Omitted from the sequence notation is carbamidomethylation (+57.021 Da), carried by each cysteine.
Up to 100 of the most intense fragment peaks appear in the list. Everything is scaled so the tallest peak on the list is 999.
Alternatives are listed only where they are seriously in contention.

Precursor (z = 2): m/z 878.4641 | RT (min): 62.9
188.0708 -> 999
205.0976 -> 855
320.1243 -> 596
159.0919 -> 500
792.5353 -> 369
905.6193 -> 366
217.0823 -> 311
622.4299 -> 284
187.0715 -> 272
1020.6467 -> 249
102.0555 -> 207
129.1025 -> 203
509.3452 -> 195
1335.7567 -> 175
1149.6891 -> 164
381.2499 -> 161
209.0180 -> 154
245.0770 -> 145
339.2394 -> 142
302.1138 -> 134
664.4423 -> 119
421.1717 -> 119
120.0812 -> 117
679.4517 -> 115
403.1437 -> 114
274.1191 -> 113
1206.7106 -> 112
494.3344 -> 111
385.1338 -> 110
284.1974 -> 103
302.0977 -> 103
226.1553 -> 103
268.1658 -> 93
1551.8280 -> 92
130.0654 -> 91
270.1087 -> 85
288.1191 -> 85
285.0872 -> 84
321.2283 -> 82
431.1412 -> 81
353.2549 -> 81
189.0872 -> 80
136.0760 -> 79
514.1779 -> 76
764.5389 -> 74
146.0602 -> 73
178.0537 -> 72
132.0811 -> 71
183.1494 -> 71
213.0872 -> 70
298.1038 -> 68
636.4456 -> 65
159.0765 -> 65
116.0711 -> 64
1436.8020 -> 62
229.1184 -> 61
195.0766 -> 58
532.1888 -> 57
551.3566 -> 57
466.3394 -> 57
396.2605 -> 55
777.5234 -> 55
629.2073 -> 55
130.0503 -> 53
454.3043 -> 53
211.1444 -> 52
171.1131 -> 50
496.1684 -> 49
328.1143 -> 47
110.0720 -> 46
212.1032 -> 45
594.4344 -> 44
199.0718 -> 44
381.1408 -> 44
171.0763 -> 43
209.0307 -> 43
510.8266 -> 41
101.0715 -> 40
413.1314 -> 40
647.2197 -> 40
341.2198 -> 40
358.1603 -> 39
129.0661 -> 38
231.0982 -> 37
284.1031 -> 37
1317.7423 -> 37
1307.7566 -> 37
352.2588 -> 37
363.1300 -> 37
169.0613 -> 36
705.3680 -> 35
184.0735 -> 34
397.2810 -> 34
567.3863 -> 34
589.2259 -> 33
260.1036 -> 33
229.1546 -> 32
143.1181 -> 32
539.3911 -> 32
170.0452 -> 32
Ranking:
  KPLGLLGLIDEGETDW [99%]
Share of listed intensity explained: 67%
Bonds covered: 14 of 15
Neutral mass: 1754.914 Da
Order not fixed by the main ion series: K1-P2
Peak identities: 205.0976 y1, 320.1243 y2, 159.0919 immonium W, 792.5353 b8, 905.6193 b9, 217.0823 int TD, 622.4299 b6, 187.0715 int EG, 1020.6467 b10, 102.0555 immonium E, 509.3452 b5, 1335.7567 b13, 1149.6891 b11, 381.2499 int PLGL, 245.0770 int DE, 339.2394 b3, 302.1138 y2-H2O, 421.1717 y3, 679.4517 b7, 403.1437 int GETD, 1206.7106 b12, 494.3344 int PLGLL, 284.1974 int LGL, 302.0977 int DEG, 226.1553 b2, 268.1658 int PLG, 1551.8280 b15, 270.1087 int GET-H2O, 288.1191 int GET, 321.2283 b3-H2O, 431.1412 int DEGE, 189.0872 int TD-CO, 764.5389 a8, 183.1494 int PL-CO, 213.0872 int ET-H2O, 159.0765 int EG-CO, 1436.8020 b14, 229.1184 int ID, 551.3566 int PLGLLG, 396.2605 b4, 211.1444 int PL, 171.1131 int LG, 594.4344 a6, 199.0718 int TD-H2O, 510.8266 b10^2+, 341.2198 int GLLG, 358.1603 int IDE, 231.0982 int ET, 1317.7423 b13-H2O, 1307.7566 a13, 169.0613 int EG-H2O, 397.2810 int LGLL, 589.2259 y5-H2O, 143.1181 int LG-CO

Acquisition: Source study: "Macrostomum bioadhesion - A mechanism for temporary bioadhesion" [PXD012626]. Source species: Macrostomum lignano. The study identifies the proteins behind temporary adhesion in the flatworm Macrostomum lignano. Adhesive footprints from intact and tail-amputated worms, deglycosylated tail tissue, and lectin PNA pull-downs with blocked-lectin controls were analysed by LC-MS/MS after digestion with different proteases. Sample conditions: strain: DV1; material: tail tissue; extract: deglycosylated. Peptides were generated by digestion with Lys-N. These are HCD spectra acquired on Q Exactive.